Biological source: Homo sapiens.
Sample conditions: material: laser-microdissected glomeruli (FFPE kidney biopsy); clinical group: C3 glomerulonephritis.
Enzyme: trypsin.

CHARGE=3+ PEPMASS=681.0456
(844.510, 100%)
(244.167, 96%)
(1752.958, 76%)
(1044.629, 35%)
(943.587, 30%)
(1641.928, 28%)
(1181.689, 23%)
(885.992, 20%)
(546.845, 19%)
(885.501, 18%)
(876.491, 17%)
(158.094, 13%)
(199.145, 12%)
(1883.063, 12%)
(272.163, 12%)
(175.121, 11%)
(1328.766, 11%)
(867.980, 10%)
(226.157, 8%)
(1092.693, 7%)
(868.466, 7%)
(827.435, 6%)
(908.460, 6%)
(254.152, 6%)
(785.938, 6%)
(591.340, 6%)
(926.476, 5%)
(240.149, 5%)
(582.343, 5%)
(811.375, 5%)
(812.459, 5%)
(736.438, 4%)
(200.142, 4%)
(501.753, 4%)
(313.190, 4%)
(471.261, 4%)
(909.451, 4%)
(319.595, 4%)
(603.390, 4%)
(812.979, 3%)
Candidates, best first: {"[Carbamidomethyl]-TLQALEFHTVPFQLLAR": 0.80, "something unlisted": 0.20}
Neutral mass: 2040.115 Da
What each peak is:
(844.510, 100%) <y7>
(244.167, 96%) <a2>
(1752.958, 76%) <y15-NH3>
(1044.629, 35%) <y9>
(943.587, 30%) <y8>
(1641.928, 28%) <y14>
(1181.689, 23%) <y10>
(885.992, 20%) <unknown>
(546.845, 19%) <unknown>
(885.501, 18%) <y15^2>
(876.491, 17%) <y15-H2O^2>
(158.094, 13%) <y1-NH3>
(199.145, 12%) <unknown>
(1883.063, 12%) <y16>
(272.163, 12%) <b2>
(175.121, 11%) <y1>
(1328.766, 11%) <y11>
(867.980, 10%) <unknown>
(226.157, 8%) <unknown>
(1092.693, 7%) <unknown>
(868.466, 7%) <unknown>
(827.435, 6%) <unknown>
(908.460, 6%) <unknown>
(254.152, 6%) <b2-H2O>
(785.938, 6%) <y13^2>
(591.340, 6%) <y10^2>
(926.476, 5%) <unknown>
(240.149, 5%) <unknown>
(582.343, 5%) <y10-H2O^2>
(811.375, 5%) <unknown>
(812.459, 5%) <y14-H2O^2>
(736.438, 4%) <unknown>
(200.142, 4%) <unknown>
(501.753, 4%) <unknown>
(313.190, 4%) <int LQA>
(471.261, 4%) <b4>
(909.451, 4%) <unknown>
(319.595, 4%) <unknown>
(603.390, 4%) <unknown>
(812.979, 3%) <unknown>